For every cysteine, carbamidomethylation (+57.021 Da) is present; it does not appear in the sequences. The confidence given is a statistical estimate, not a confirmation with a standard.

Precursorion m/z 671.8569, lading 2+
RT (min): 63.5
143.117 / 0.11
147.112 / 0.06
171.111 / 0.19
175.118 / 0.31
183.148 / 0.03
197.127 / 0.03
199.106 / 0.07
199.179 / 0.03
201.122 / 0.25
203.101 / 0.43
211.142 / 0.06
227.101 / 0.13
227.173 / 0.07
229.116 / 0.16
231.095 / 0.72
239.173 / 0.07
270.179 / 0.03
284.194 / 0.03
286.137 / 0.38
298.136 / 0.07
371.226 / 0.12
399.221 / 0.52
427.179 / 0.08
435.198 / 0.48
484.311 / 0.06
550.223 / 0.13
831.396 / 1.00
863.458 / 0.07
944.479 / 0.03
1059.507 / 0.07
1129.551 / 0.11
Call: IGLDLPALN[Deamidated]MQ[Deamidated]R
How sure: very high
Elemental formula: C58H99N15O19S; Monoisotopic mass: 1341.6962 Da; Bonds covered: 7 of 11; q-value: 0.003; Source protein: Myeloperoxidase (MPO, P05164); Location: 579-590; Species: Homo sapiens; Neutral mass: 1341.699 Da
Fragment annotation:
mz,ion
831.396,y7
399.221,b4
435.198,y3
286.137,internal-GLD
175.118,y1
201.122,internal-LD-CO
171.111,b2
229.116,internal-LD
550.223,y4
371.226,a4
143.117,a2
1059.507,y9
211.142,internal-LP
284.194,b3
944.479,y8
183.148,internal-LP-CO

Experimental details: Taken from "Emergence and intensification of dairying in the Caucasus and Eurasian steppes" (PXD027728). The sample under study is from Homo sapiens. The study examines ancient dental calculus proteomes from 45 individuals spanning the Neolithic to Greco-Roman periods in the Pontic-Caspian steppe and neighbouring regions. The aim is to trace the emergence and intensification of dairying among early steppe pastoralists, with extraction blanks processed alongside the samples. Sample details: material: dental calculus. Protein cleavage by trypsin. Measurements were performed with Q Exactive as the instrument.